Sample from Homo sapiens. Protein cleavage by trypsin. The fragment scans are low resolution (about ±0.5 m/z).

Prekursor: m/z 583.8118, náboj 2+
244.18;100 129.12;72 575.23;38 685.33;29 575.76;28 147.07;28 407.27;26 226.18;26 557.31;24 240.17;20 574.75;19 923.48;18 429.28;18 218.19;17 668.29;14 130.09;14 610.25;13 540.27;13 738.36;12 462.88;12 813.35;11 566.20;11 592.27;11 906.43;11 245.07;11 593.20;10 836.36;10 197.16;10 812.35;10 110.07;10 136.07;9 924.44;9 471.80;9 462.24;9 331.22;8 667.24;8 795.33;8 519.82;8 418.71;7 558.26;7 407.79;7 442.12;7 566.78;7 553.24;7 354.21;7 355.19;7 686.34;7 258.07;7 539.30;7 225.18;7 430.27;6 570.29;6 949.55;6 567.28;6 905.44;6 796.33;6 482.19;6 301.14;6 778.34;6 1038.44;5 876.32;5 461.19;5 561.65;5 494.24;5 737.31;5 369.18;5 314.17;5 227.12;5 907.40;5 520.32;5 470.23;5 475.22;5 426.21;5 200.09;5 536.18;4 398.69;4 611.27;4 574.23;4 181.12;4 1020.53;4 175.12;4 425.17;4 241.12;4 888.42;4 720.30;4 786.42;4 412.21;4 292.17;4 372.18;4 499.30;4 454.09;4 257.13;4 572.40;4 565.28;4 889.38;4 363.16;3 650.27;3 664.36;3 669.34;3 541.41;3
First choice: (-17.03)-QLEKQQGQPK, near certain, 99%
Chemical formula: C50H83N15O17; Calculated monoisotopic mass: 1165.6091 Da; Precursor mass error: -0.1 ppm; Share of listed intensity explained: 57%; Organism: Homo sapiens; Observed mass: 1165.609 Da; Order taken from the database: Q1-L2
Ion assignments: [(147.07, "y1"), (244.18, "y2"), (372.18, "y3"), (429.28, "y4"), (557.31, "y5"), (685.33, "y6"), (813.35, "y7"), (407.27, "y7^2"), (471.80, "y8^2"), (225.18, "b2"), (482.19, "b4"), (610.25, "b5"), (738.36, "b6"), (795.33, "b7"), (923.48, "b8"), (462.24, "b8^2"), (1020.53, "b9"), (129.12, "y1-H2O"), (226.18, "y2-H2O"), (412.21, "y4-NH3"), (539.30, "y5-H2O"), (540.27, "y5-NH3"), (668.29, "y6-NH3"), (592.27, "b5-H2O"), (720.30, "b6-H2O"), (778.34, "b7-NH3"), (905.44, "b8-H2O"), (906.43, "b8-NH3"), (197.16, "a2"), (575.23, "precursor-H2O^2"), (430.27, "y4 isotope"), (541.41, "y5-NH3 isotope"), (558.26, "y5 isotope"), (611.27, "b5 isotope"), (669.34, "y6-NH3 isotope"), (686.34, "y6 isotope"), (907.40, "b8-NH3 isotope")]